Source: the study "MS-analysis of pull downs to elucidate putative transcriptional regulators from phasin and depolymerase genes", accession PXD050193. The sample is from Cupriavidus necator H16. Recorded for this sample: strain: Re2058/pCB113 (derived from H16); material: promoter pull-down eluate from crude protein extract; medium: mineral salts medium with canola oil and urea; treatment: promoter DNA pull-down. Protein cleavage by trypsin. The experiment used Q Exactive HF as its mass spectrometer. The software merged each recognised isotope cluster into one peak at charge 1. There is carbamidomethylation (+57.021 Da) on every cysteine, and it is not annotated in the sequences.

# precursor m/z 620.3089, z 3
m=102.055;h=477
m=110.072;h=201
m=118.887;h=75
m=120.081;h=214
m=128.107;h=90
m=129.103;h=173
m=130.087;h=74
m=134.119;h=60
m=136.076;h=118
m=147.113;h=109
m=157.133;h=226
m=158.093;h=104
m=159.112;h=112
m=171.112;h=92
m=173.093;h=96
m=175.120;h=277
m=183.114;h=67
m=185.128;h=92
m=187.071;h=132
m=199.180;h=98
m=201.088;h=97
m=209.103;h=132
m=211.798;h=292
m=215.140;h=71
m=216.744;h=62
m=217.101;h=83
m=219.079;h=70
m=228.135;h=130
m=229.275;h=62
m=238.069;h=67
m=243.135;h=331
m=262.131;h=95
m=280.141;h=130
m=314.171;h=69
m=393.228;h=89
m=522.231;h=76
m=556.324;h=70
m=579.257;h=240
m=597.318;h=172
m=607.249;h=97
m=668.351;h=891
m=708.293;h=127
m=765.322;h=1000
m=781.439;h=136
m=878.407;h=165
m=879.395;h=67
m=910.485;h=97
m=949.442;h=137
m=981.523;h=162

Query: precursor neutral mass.
1857.905 Da = 3 × (m/z − 1.00728).

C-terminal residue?
It is arginine (R).

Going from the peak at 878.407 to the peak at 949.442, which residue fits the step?
Delta = 71.035; match: alanine (A) (residue mass 71.037).

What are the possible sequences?
HAAIFGALEALGEGESMR
Certainty: 99%

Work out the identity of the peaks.
  102.06 immonium E
  110.07 immonium H
  120.08 immonium F
  157.13 internal AI-28
  158.09 y1-17
  171.11 internal LG
  173.09 internal EA-28
  175.12 y1
  185.13 internal AI
  187.07 internal GE
  201.09 internal EA
  209.10 b2
  215.14 internal LE-28
  219.08 internal SM
  243.14 internal LE
  262.13 b3-18
  280.14 b3
  314.17 internal ALE
  393.23 b4
  522.23 y4
  579.26 y5
  597.32 b6
  668.35 b7
  708.29 y6
  765.32 y7
  781.44 b8
  878.41 y8
  910.49 b9
  949.44 y9
  981.52 b10